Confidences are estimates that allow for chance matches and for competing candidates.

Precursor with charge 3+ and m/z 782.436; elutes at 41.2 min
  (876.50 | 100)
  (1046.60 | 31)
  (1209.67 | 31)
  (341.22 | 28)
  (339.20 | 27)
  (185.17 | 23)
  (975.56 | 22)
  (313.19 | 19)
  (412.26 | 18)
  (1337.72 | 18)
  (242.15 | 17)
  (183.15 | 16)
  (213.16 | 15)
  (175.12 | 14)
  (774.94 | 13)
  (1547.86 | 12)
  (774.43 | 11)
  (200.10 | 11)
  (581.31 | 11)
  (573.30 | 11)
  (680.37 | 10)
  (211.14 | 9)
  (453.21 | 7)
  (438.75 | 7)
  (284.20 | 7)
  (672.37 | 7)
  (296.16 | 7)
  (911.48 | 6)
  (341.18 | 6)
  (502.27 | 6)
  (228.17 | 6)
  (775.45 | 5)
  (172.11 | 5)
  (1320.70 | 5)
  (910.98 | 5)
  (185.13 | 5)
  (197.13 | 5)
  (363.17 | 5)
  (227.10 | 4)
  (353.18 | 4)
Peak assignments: int. QA-CO (172.11), y1 (175.12), int. PI-CO (183.15), int. AL (185.13), a2 (185.17), int. VP (197.13), int. QA (200.10), int. PI (211.14), b2 (213.16), int. EP (227.10), int. VK (228.17), int. LQ (242.15), int. LQA (313.19), int. PIQ (339.20), b3 (341.22), int. QYA (363.17), b4 (412.26), y7²⁺ (438.75), y3 (453.21), int. PIQY (502.27), int. PIQYA (573.30), y4 (581.31), int. PIQYAV (672.37), y5 (680.37), y13²⁺ (774.43), y13²⁺ 13C (774.94), y7 (876.50), y16²⁺ (910.98), y16²⁺ 13C (911.48), y8 (975.56), y9 (1046.60), y10 (1209.67), y11-NH3 (1320.70), y11 (1337.72), y13 (1547.86)
Ranked matches:
- VLQALGSEPIQYAVPVVKYDR [0.99]
Mods: none
Elemental formula: C108H173N27O31
Explained intensity: 95%
Backbone bonds with an ion: 14 of 20
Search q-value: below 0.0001
Protein match: Unconventional myosin-Ic (MYO1C, O00159)
Position in protein: 910-930
Organism: Homo sapiens
Measured neutral mass: 2344.286 Da

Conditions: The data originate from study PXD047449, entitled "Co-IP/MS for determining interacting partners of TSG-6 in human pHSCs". The sample material stems from Homo sapiens. Recorded for this sample: material: primary hepatic stellate cells; treatment: vehicle (PBS); time: 2 h; extract: anti-His tag co-immunoprecipitation. The proteins underwent trypsin digestion. The measurements used Orbitrap Fusion as the mass spectrometer and HCD for fragmentation.